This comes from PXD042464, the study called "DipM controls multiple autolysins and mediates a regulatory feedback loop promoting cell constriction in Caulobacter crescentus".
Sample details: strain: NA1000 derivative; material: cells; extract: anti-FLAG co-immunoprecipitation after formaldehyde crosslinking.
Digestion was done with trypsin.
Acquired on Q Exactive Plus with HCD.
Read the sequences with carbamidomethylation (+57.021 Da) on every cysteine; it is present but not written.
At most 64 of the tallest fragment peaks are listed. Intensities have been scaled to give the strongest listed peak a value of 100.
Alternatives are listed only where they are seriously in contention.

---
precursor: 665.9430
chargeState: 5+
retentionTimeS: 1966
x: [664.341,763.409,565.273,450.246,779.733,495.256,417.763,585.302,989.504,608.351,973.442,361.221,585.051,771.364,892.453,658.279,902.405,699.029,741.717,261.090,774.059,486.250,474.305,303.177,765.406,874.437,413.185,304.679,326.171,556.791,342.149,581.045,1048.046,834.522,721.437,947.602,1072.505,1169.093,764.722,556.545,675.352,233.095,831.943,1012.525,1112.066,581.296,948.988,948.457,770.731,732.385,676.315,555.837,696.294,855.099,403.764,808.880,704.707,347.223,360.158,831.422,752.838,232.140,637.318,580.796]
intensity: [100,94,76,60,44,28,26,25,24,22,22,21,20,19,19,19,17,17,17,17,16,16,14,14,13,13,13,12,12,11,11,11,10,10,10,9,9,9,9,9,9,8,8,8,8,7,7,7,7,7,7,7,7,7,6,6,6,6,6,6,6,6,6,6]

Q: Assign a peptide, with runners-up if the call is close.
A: KQLTHLLIYNNGEHPHQAQNPEVVDFAGR (99%)

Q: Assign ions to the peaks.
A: 232.140 y2, 303.177 y3, 304.679 b5²⁺, 326.171 int. PEV, 361.221 b6²⁺, 417.763 b7²⁺, 450.246 y4, 474.305 b8²⁺, 486.250 y9-H2O²⁺, 495.256 y9²⁺, 555.837 b9²⁺, 565.273 y5, 608.351 b5, 664.341 y6, 675.352 b17³⁺, 676.315 int. PHQAQN, 699.029 b18³⁺, 721.437 b6, 741.717 b19³⁺, 763.409 y7, 779.733 b20³⁺, 834.522 b7, 855.099 b22³⁺, 874.437 y8-H2O, 892.453 y8, 947.602 b8, 989.504 y9, 1012.525 b17²⁺, 1048.046 b18²⁺, 1112.066 b19²⁺, 1169.093 b20²⁺

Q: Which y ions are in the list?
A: y2, y3, y4, y5, y6, y7, y8 and y9.

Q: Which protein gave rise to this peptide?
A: Large ribosomal subunit protein uL13 (rplM, A0A0H3C7X8), residues 121 to 149.